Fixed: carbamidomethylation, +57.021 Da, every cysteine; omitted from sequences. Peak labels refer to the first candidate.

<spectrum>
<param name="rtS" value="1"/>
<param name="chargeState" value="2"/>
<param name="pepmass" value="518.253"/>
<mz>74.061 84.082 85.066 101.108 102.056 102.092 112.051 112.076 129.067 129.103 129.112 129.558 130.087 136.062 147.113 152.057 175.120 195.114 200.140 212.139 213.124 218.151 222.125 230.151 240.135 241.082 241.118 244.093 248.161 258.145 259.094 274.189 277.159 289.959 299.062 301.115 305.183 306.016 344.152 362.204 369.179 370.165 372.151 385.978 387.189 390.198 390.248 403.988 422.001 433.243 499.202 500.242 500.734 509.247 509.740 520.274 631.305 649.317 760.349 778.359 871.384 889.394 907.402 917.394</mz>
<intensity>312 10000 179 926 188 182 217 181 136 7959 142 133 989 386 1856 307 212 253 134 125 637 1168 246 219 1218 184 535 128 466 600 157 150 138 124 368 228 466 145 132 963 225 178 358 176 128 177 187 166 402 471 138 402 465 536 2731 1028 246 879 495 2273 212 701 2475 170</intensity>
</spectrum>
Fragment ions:
m/z 147.113: y1
m/z 248.161: y2
m/z 305.183: y3
m/z 362.204: y4
m/z 433.243: y5
m/z 520.274: y6
m/z 649.317: y7
m/z 778.359: y8
m/z 907.402: y9
m/z 258.145: b2
m/z 387.189: b3
m/z 889.394: b9
m/z 129.103: y1-H2O
m/z 130.087: y1-NH3
m/z 631.305: y7-H2O
m/z 760.349: y8-H2O
m/z 240.135: b2-H2O
m/z 241.118: b2-NH3
m/z 369.179: b3-H2O
m/z 370.165: b3-NH3
m/z 499.202: b4-NH3
m/z 871.384: b9-H2O
m/z 101.108: a1
m/z 230.151: a2
m/z 509.247: prec-H2O(2+)
m/z 509.740: prec-NH3(2+)
m/z 129.067: internal AG
m/z 241.082: internal EE-H2O
m/z 259.094: internal EE
m/z 74.061: imm T
m/z 84.082: imm K-NH3
m/z 102.056: imm E
Top hit: KEEESAGGTK
Conf.: very strong
Mods: none
Calculated mass: 1034.4880 Da
Precursor neutral mass: 1034.491 Da

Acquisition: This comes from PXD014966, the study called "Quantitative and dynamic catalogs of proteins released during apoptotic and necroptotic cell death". Material from Homo sapiens was analysed. Peptides were generated by digestion with trypsin. Fragmentation technique: HCD.